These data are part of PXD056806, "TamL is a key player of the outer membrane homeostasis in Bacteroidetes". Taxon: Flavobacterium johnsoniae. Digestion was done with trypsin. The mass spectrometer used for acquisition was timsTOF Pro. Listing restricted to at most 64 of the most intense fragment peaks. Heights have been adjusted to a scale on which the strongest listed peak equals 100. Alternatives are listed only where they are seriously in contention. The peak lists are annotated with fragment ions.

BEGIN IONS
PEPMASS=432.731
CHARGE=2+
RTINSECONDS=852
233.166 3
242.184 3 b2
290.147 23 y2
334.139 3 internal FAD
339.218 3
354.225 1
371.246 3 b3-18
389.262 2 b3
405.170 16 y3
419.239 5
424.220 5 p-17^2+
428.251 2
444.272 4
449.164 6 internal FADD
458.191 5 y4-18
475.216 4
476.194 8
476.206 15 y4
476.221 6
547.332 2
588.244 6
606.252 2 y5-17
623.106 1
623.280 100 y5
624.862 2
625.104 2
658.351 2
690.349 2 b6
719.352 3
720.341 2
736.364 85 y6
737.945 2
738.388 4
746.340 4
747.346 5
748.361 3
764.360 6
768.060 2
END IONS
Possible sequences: {"KLFADDR": "99%"}
PTMs: none; Theoretical neutral mass: 863.4501 Da; Source protein: Multicopper oxidase, type 3 (Fjoh_3078, A5FFC4); Residues the ladder does not order: none